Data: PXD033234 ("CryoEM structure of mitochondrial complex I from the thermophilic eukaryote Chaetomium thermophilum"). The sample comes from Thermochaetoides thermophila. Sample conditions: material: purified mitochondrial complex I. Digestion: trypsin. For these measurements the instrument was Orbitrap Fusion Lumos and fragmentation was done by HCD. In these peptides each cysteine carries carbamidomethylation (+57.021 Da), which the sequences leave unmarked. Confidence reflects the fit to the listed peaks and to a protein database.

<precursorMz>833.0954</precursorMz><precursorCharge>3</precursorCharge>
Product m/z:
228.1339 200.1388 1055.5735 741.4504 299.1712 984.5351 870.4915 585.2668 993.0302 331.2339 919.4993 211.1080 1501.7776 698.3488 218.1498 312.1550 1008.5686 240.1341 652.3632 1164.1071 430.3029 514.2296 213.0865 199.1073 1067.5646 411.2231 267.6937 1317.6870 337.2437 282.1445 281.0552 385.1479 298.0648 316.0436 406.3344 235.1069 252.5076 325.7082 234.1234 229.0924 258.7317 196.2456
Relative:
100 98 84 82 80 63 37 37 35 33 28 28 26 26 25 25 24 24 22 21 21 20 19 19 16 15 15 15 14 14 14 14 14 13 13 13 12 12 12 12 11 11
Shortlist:
  NLAPTWEALANNFANEPDVVIAK (confident, 99%)
PTMs: none
Calculated monoisotopic mass: 2496.2649 Da
Precursor mass error: -0.2 ppm
Backbone bonds with an ion: 9 of 22
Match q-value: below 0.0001
Protein: protein disulfide-isomerase (CTHT_0065740, G0SGB6)
Protein positions: 175-197
Protein's organism: Chaetomium thermophilum
Neutral mass: 2496.264 Da
Stretches of unproven order: N1-L2, P4-F13, P17-V19, A22-K23
Peak identities: 228.1339 b2, 200.1388 a2, 1055.5735 y10, 741.4504 y7, 299.1712 b3, 984.5351 y9, 870.4915 y8, 585.2668 int. PTWEA, 331.2339 y3, 211.1080 b2-NH3, 698.3488 int. PTWEAL, 218.1498 y2, 312.1550 int. PDV, 430.3029 y4, 514.2296 int. PTWE, 213.0865 int. PD, 199.1073 int. PT, 411.2231 int. PDVV, 282.1445 b3-NH3, 229.0924 int. NN